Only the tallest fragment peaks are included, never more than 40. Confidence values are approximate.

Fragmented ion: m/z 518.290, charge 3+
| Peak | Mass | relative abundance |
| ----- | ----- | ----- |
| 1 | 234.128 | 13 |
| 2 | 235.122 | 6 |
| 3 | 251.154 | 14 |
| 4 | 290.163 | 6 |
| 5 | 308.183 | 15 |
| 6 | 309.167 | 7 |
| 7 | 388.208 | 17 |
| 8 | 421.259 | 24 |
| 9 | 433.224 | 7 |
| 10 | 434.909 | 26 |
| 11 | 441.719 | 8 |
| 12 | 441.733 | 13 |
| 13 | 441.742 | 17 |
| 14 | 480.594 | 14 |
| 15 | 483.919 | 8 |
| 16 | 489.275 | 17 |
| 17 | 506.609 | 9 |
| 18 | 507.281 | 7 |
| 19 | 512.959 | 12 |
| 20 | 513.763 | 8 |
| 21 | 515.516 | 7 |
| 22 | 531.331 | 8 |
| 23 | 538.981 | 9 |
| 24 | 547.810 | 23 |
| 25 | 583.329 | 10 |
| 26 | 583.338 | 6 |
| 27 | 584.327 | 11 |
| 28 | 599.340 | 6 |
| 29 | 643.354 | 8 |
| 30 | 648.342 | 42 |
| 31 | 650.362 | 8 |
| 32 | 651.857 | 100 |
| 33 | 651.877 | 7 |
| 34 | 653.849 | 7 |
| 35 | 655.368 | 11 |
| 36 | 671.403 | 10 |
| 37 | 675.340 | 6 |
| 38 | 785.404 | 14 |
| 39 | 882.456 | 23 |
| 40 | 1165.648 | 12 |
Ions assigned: 648.342 y7; 785.404 y8 +H; 882.456 y9 +P; 441.733 y9^2+; 547.810 y11^2+ +VI; 1165.648 y12 +A; 583.329 y12^2+; 651.857 y13^2+ +H; 434.909 y13^3+; 480.594 y14^3+ +H; 251.154 b2 +LH; 388.208 b3 +H; 671.403 b6 +AVI; 433.224 y9-17^2+; 489.275 y10-18^2+; 643.354 y13-17^2+; 235.122 internal PH; 421.259 internal HAVI
Possible identities:
* LHHAVIPHGKGGRSS | good
Modifications: none | Molecular formula: C67H109N25O18 | Monoisotopic mass: 1551.8382 Da | Matched intensity: 66% | Bonds covered: 7 of 14 | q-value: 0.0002 | Protein: NADH dehydrogenase [ubiquinone] 1 alpha subcomplex subunit 9, mitochondrial (Ndufa9, Q9DC69) | Location: 36-50 | Stretches of unproven order: V5-I6, G9-S15

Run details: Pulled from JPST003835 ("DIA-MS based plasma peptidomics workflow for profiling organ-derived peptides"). The biological material was derived from Mus musculus. Sample details: material: liver; extract: endogenous peptide extract. There was no protease digestion in this experiment. Instrument | timsTOF HT.